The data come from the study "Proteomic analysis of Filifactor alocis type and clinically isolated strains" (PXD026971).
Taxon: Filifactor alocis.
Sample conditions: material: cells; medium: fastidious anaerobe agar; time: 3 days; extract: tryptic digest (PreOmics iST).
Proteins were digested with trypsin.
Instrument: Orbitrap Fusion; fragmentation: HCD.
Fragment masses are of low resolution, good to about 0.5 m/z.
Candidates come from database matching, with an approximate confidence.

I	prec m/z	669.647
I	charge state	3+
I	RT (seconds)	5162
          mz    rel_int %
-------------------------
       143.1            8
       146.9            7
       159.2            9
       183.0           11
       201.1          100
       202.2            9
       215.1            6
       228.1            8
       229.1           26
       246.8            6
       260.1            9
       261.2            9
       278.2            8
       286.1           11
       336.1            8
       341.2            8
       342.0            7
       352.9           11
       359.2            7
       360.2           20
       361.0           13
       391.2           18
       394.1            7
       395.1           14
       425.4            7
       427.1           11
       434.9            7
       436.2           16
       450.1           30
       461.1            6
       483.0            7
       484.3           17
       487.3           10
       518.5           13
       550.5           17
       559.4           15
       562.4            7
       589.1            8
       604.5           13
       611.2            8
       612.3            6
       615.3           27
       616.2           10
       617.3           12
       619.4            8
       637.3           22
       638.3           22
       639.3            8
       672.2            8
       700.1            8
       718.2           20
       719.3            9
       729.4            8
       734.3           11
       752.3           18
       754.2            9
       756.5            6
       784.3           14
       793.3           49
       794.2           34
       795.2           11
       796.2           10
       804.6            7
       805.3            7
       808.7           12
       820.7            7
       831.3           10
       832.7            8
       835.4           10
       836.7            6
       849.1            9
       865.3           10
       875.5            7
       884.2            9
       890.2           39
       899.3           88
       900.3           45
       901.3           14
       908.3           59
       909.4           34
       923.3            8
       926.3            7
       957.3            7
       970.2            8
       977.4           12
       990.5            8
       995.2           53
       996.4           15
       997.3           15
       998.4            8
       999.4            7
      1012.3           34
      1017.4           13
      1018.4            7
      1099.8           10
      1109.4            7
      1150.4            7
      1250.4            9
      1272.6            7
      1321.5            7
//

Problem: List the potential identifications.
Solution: DLGIHSEM[+15.9949]ISDGVMDLMK
Assignment confidence: near certain, 99%

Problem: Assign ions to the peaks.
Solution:
- y1, 146.9
- a2, 201.1
- b2, 229.1
- y2-H2O, 260.1
- y2, 278.2
- b3, 286.1
- y3, 391.2
- b8++, 450.1
- b10++, 550.5
- y5, 637.3
- b7-H2O, 734.3
- b7, 752.3
- y7, 793.3
- y14++, 805.3
- b15++, 808.7
- b16++, 865.3
- y16++, 890.2
- b8, 899.3
- b8 isotope, 900.3
- y8, 908.3
- y8 isotope, 909.4
- y9-H2O, 977.4
- y9, 995.2
- y9 isotope, 996.4
- b9, 1012.3

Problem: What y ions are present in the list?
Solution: y1, y2, y3, y5, y7, y8, y9, y14 and y16.

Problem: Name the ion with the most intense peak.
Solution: What appears at m/z 201.1 is a2, namely the first 2 residues (DL), charge 1+, minus CO.